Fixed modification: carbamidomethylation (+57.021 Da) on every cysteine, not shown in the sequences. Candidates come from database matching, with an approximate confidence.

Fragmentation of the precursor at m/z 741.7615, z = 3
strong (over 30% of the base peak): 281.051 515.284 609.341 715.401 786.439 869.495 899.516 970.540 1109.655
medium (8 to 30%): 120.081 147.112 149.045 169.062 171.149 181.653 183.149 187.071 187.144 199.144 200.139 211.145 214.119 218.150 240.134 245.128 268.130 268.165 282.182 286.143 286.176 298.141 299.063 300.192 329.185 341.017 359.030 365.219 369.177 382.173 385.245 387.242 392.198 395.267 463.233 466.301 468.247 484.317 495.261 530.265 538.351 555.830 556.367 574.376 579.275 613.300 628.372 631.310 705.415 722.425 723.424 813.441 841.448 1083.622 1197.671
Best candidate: VVTIAPGLFDTPLLASLPAEAK
Est. probability: 99%
Chemical formula: C104H171N23O30 | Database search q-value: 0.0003 | Protein's organism: Mycobacterium tuberculosis | Precursor neutral mass: 2222.263 Da | Order not shown by the fragments: I4-A5, P6-T11, P12-L13, P18-E20
Interpreted peaks: 515.284 (y5), 786.439 (y8), 715.401 (y7), 899.516 (y9), 1109.655 (y11), 282.182 (b3-H2O), 171.149 (a2), 300.192 (b3), 395.267 (b4-H2O), 530.265 (internal PGLFD), 268.165 (internal PGL), 199.144 (b2), 120.081 (immonium F), 298.141 (internal PAE), 628.372 (y6), 369.177 (internal PAEA), 385.245 (internal VTIA), 218.150 (y2), 631.310 (internal PGLFDT), 466.301 (b5-H2O), 286.176 (internal TIA), 484.317 (b5), 329.185 (y3-H2O), 200.139 (y2-H2O), 813.441 (y16-NH3 2+), 147.112 (y1)
Likely also present: EGVNLTFLPFFAK/2 at m/z 741.90, with 187.071 (b2), 286.143 (b3), 365.219 (y3), 609.341 (y5), 722.425 (y6), 869.495 (y7), 970.540 (y8), 1083.622 (y9), 1197.671 (y10)

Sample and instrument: Organism: Mycobacterium tuberculosis H37Rv. The protease used was trypsin. Recorded on Orbitrap Eclipse.